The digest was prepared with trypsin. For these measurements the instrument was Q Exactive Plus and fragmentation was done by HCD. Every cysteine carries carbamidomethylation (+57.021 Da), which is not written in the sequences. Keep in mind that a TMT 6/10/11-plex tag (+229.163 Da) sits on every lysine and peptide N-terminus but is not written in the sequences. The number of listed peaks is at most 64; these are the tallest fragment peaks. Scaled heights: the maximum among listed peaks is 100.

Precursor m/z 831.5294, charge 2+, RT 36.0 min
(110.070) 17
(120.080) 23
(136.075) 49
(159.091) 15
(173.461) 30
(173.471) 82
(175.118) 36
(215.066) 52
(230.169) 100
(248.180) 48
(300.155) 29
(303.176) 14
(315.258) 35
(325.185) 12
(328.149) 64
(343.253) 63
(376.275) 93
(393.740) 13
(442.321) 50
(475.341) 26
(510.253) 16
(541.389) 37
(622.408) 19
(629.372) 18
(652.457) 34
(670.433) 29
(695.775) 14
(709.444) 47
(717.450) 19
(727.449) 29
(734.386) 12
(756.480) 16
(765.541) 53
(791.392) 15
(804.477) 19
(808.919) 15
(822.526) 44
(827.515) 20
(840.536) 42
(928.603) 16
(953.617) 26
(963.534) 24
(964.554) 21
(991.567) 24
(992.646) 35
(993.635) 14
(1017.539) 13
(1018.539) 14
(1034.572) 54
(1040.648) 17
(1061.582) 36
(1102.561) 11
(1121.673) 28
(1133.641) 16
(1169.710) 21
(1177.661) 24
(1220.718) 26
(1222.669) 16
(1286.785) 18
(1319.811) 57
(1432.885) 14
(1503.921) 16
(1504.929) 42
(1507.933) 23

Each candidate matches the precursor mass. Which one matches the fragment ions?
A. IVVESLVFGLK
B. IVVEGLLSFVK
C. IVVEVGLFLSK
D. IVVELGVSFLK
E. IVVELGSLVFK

Answer B: IVVEGLLSFVK. Per candidate, the matched b and y ions number 9 for A, 16 for B, 9 for C, 11 for D and 13 for E.

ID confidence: 99%
Fragment assignments: 376.275 = y1; 475.341 = y2; 622.408 = y3; 709.444 = y4; 822.526 = y5; 1121.673 = y8; 1319.811 = y10; 343.253 = b1; 442.321 = b2; 541.389 = b3; 670.433 = b4; 727.449 = b5; 840.536 = b6; 953.617 = b7; 1040.648 = b8; 1286.785 = b10; 1169.710 = b9-H2O; 315.258 = a1; 300.155 = internal EGL; 120.080 = F immonium; 230.169 = cleaved tag